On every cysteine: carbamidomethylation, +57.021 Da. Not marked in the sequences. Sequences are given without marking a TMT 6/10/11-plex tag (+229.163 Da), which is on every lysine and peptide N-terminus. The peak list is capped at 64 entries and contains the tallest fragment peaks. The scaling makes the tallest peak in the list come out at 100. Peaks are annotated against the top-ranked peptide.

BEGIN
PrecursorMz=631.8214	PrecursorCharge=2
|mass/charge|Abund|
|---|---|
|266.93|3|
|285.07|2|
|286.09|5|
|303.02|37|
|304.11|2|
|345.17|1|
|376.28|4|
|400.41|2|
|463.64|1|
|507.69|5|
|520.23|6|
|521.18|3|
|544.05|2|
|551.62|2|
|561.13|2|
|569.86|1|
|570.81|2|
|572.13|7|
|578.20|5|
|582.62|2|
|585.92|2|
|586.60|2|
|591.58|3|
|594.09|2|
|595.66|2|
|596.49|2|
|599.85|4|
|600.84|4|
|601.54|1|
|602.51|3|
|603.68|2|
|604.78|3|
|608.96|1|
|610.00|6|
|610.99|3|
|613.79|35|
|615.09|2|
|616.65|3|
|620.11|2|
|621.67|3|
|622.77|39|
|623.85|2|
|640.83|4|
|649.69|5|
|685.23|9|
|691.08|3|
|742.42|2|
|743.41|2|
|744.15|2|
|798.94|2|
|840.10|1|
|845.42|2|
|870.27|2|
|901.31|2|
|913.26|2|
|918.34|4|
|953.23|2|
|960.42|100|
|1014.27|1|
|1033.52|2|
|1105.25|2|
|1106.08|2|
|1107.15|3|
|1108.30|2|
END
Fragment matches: y2-NH3 at 286.09, y2 at 303.02, a3 at 544.05, b3 at 572.13, y4 at 578.20, precursor-H2O^2+ at 622.77, b4 at 685.23, y5 at 691.08, b5 at 845.42, y7 at 918.34, b6 at 960.42
Best hit: DNIICDQR - highly likely, 95%
Mods: only the fixed ones
Elemental formula: C48[13C]4H88N15[15N]O18S
Theoretical neutral mass: 1261.6288 Da
Error: -0.4 ppm
Organism: Saccharomyces cerevisiae
Precursor neutral mass: 1261.628 Da

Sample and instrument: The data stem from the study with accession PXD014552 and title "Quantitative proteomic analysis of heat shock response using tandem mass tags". The analysed material came from Saccharomyces cerevisiae. Experimental condition: run type: fraction series; method: TMT 2-plex, multinotch SPS-MS3, Orbitrap Fusion; fraction: fraction 11. The fragment scans are low resolution (about ±0.5 m/z).